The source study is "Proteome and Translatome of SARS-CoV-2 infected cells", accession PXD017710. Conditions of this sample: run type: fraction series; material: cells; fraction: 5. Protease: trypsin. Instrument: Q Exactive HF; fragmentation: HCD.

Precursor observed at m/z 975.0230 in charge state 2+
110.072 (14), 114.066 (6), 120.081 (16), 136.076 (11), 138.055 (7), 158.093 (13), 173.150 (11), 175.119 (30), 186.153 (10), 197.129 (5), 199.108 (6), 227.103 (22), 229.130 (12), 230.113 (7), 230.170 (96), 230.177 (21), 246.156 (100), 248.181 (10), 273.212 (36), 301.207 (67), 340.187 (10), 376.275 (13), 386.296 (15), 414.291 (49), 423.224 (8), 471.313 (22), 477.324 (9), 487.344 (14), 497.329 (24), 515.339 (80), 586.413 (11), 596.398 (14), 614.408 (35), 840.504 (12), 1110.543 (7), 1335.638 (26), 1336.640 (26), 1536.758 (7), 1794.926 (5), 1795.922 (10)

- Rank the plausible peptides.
  1) [TMT6plex]-ALTVPELTQQMFDAR: confident, 99%

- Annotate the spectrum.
  120.08 (immonium F); 158.09 (y1-NH3); 175.12 (y1); 197.13 (internal VP); 199.11 (internal PE-CO); 227.10 (internal PE); 229.13 (y2-NH3); 230.11 (internal TQ); 230.17 (whole tag); 246.16 (y2); 273.21 (a1); 301.21 (b1); 340.19 (internal PEL); 386.30 (a2); 414.29 (b2); 487.34 (a3); 497.33 (b3-H2O); 515.34 (b3); 586.41 (a4); 596.40 (b4-H2O); 614.41 (b4); 840.50 (b6); 1335.64 (y11); 1336.64 (y11 isotope)